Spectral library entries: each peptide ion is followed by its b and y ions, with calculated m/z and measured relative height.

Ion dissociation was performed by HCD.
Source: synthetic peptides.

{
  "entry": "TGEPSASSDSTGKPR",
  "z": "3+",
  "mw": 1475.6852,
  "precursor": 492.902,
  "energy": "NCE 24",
  "peaks": {"159.08": [150, "b2"], "229.15": [2, "y4++"], "272.17": [13, "y2"], "288.12": [169, "b3"], "323.19": [13, "y6++"], "380.70": [3, "y7++"], "400.27": [3, "y3"], "424.22": [17, "y8++"], "457.29": [8, "y4"], "467.73": [76, "y9++"], "503.25": [43, "y10++"], "543.24": [3, "b6"], "546.77": [105, "y11++"], "558.34": [5, "y5"], "595.29": [999, "y12++"], "645.37": [18, "y6"], "659.82": [29, "y13++"], "688.33": [48, "y14++"], "760.39": [10, "y7"], "847.43": [13, "y8"], "934.46": [15, "y9"], "1005.50": [10, "y10"], "1092.53": [10, "y11"]}
}

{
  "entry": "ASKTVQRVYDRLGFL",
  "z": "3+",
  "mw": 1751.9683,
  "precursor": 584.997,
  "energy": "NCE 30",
  "peaks": {"132.10": [49, "y1"], "159.08": [50, "b2"], "279.17": [11, "y2"], "287.17": [22, "b3"], "386.23": [21, "b7++"], "388.22": [27, "b4"], "435.76": [10, "b8++"], "517.29": [7, "b9++"], "569.82": [29, "y9++"], "574.81": [16, "b10++"], "605.38": [54, "y5"], "633.85": [89, "y10++"], "683.39": [250, "y11++"], "720.40": [21, "y6"], "733.91": [999, "y12++"], "737.91": [6, "b13++"], "797.96": [307, "y13++"], "811.44": [18, "b14++"], "841.47": [85, "y14++"], "883.47": [28, "y7"], "982.54": [14, "y8"]}
}

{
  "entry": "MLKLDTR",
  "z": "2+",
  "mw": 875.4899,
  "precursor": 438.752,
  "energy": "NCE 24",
  "peaks": {"175.12": [28, "y1"], "245.13": [163, "b2"], "276.17": [999, "y2"], "316.69": [517, "y5++"], "373.23": [245, "b3"], "373.23": [245, "y6++"], "391.19": [114, "y3"], "486.31": [59, "b4"], "504.28": [388, "y4"], "601.34": [461, "b5"], "632.37": [633, "y5"], "702.39": [4, "b6"], "745.46": [146, "y6"]}
}

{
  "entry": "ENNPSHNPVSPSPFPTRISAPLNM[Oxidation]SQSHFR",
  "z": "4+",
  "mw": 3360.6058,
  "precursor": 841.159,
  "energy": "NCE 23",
  "peaks": {"175.12": [253, "y1"], "244.09": [198, "b2"], "322.19": [226, "y2"], "358.14": [131, "b3"], "445.69": [350, "b8++"], "454.71": [165, "y7++"], "459.25": [155, "y3"], "495.23": [135, "b9++"], "511.73": [340, "y8++"], "538.74": [399, "b10++"], "546.28": [307, "y4"], "587.27": [197, "b11++"], "616.80": [213, "y10++"], "630.78": [256, "b12++"], "674.34": [254, "y5"], "679.28": [147, "b6"], "701.36": [493, "y18+++"], "761.37": [413, "y6"], "762.72": [902, "y20+++"], "780.73": [147, "b22+++"], "791.73": [444, "y21+++"], "793.32": [786, "b7"], "801.37": [164, "b15++"], "857.10": [326, "y23+++"], "908.40": [142, "y7"], "929.47": [699, "y16++"], "989.44": [558, "b9"], "1002.17": [149, "y27+++"], "1022.45": [198, "y8"], "1051.53": [999, "y18++"], "1065.52": [398, "b20++"], "1076.48": [546, "b10"], "1095.05": [243, "y19++"], "1143.58": [905, "y20++"], "1170.59": [319, "b22++"], "1187.09": [696, "y21++"], "1260.56": [158, "b12"]}
}

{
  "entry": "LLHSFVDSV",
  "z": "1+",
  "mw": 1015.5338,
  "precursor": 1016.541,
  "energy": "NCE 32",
  "peaks": {"205.12": [12, "y2"], "320.15": [17, "y3"], "364.23": [999, "b3"], "419.21": [19, "y4"], "451.27": [443, "b4"], "598.33": [280, "b5"], "653.31": [22, "y6"], "697.40": [287, "b6"], "790.37": [370, "y7"], "812.43": [198, "b7"], "899.46": [88, "b8"], "903.46": [37, "y8"]}
}

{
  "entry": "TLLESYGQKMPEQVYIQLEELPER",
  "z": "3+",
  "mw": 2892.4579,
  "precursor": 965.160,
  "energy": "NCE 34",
  "peaks": {"175.12": [839, "y1"], "215.14": [999, "b2"], "328.22": [224, "b3"], "401.21": [788, "y3"], "457.27": [77, "b4"], "514.30": [527, "y4"], "544.30": [71, "b5"], "643.34": [450, "y5"], "772.38": [619, "y6"], "802.90": [105, "b14++"], "885.47": [705, "y7"], "937.47": [92, "y15++"], "1013.53": [778, "y8"], "1020.54": [92, "b9"], "1126.61": [599, "y9"], "1151.58": [401, "b10"], "1289.67": [503, "y10"], "1388.74": [162, "y11"], "1742.90": [231, "y14"]}
}

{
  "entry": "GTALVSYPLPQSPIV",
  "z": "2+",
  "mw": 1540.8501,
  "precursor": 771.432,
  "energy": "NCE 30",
  "peaks": {"118.09": [22, "y1"], "159.08": [13, "b2"], "230.11": [98, "b3"], "231.17": [77, "y2"], "328.22": [899, "y3"], "343.20": [290, "b4"], "415.26": [330, "y4"], "442.27": [224, "b5"], "529.30": [115, "b6"], "640.37": [999, "y6"], "692.36": [86, "b7"], "789.41": [19, "b8"], "850.50": [490, "y8"], "902.50": [73, "b9"], "1013.57": [146, "y9"], "1100.60": [91, "y10"], "1127.61": [22, "b11"], "1214.64": [51, "b12"]}
}

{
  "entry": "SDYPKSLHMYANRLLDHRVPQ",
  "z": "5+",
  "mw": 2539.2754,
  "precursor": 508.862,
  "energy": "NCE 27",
  "peaks": {"147.08": [655, "y1"], "203.07": [999, "b2"], "244.13": [826, "y2"], "318.68": [483, "y5++"], "343.20": [108, "y3"], "366.13": [147, "b3"], "464.73": [473, "b8++"], "494.60": [292, "y12+++"], "499.30": [349, "y4"], "530.25": [107, "b9++"], "538.28": [612, "y13+++"], "583.97": [479, "y14+++"], "597.31": [98, "b15+++"], "621.67": [64, "y15+++"], "624.35": [106, "y10++"], "635.65": [427, "b16+++"], "636.36": [561, "y5"], "650.68": [407, "y16+++"], "659.87": [330, "y11++"], "693.37": [386, "y17+++"], "725.72": [553, "y18+++"], "741.40": [509, "y12++"], "751.38": [65, "y6"], "791.39": [148, "b7"], "806.92": [388, "y13++"], "875.45": [61, "y14++"], "975.51": [67, "y16++"]}
}

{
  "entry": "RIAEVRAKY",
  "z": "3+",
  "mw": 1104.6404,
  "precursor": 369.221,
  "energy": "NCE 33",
  "peaks": {"182.08": [689, "y1"], "270.19": [307, "b2"], "310.18": [157, "y2"], "318.70": [248, "y5++"], "341.23": [484, "b3"], "363.22": [821, "b6++"], "381.21": [41, "y3"], "398.74": [381, "b7++"], "418.73": [22, "y7++"], "462.79": [977, "b8++"], "470.27": [999, "b4"], "537.31": [104, "y4"], "569.34": [158, "b5"], "636.38": [95, "y5"], "765.43": [54, "y6"], "796.48": [25, "b7"], "836.46": [85, "y7"], "949.55": [18, "y8"]}
}

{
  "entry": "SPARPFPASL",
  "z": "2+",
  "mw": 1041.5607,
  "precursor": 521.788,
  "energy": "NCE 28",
  "peaks": {"132.10": [271, "y1"], "185.09": [49, "b2"], "219.13": [783, "y2"], "255.15": [5, "b5++"], "256.13": [97, "b3"], "290.17": [12, "y3"], "328.68": [79, "b6++"], "377.21": [266, "b7++"], "387.22": [306, "y4"], "412.23": [172, "b4"], "412.72": [309, "b8++"], "456.24": [307, "b9++"], "478.27": [65, "y9++"], "509.28": [46, "b5"], "534.29": [12, "y5"], "631.34": [42, "y6"], "656.35": [903, "b6"], "753.40": [4, "b7"], "787.45": [34, "y7"], "824.44": [999, "b8"], "858.48": [115, "y8"], "911.47": [343, "b9"], "955.54": [11, "y9"]}
}

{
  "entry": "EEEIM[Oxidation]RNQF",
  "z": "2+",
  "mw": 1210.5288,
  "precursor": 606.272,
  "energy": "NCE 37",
  "peaks": {"166.09": [592, "y1"], "259.09": [999, "b2"], "294.14": [70, "y2"], "356.17": [11, "y5++"], "388.14": [394, "b3"], "408.19": [59, "y3"], "412.71": [39, "y6++"], "501.22": [72, "b4"], "523.73": [17, "b8++"], "564.29": [984, "y4"], "711.32": [947, "y5"], "804.36": [54, "b6"], "824.41": [393, "y6"], "918.40": [153, "b7"], "953.45": [345, "y7"], "1046.46": [33, "b8"], "1082.49": [19, "y8"]}
}

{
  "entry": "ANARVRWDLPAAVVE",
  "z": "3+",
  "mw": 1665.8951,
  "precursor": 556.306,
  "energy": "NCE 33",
  "peaks": {"148.06": [319, "y1"], "186.09": [2, "b2"], "247.13": [214, "y2"], "346.20": [3, "y3"], "413.23": [5, "b4"], "427.74": [3, "b7++"], "485.25": [199, "b8++"], "541.80": [61, "b9++"], "590.32": [8, "b10++"], "625.84": [159, "b11++"], "661.36": [999, "b12++"], "668.40": [5, "b6"], "710.89": [864, "b13++"], "760.43": [142, "b14++"], "969.50": [11, "b8"], "1321.71": [4, "b12"]}
}

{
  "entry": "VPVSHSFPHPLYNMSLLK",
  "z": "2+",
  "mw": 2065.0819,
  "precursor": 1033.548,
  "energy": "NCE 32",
  "peaks": {"147.11": [507, "y1"], "197.13": [268, "b2"], "260.20": [598, "y2"], "373.28": [266, "y3"], "460.31": [109, "y4"], "494.75": [98, "b9++"], "520.29": [173, "b5"], "591.35": [91, "y5"], "607.32": [166, "b6"], "681.35": [121, "b12++"], "738.38": [227, "b13++"], "754.39": [408, "b7"], "803.90": [252, "b14++"], "842.44": [137, "y14++"], "847.41": [393, "b15++"], "868.46": [205, "y7"], "885.95": [417, "y15++"], "903.95": [297, "b16++"], "984.01": [634, "y17++"], "988.50": [577, "b9"], "1078.60": [782, "y9"], "1198.64": [85, "b11"], "1215.66": [131, "y10"], "1312.71": [999, "y11"], "1459.78": [297, "y12"], "1475.74": [92, "b13"], "1546.81": [460, "y13"], "1770.90": [110, "y15"]}
}

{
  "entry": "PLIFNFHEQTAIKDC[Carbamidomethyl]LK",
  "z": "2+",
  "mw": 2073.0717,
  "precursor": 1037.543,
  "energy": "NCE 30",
  "peaks": {"211.14": [999, "b2"], "324.23": [404, "b3"], "420.23": [290, "y3"], "535.25": [527, "y4"], "585.34": [117, "b5"], "663.35": [556, "y5"], "671.84": [108, "y11++"], "847.47": [98, "y7"], "869.47": [121, "b7"], "875.93": [320, "y14++"], "907.95": [92, "b15++"], "998.51": [138, "b8"], "1205.62": [170, "y10"], "1342.68": [411, "y11"], "1411.74": [136, "b12"]}
}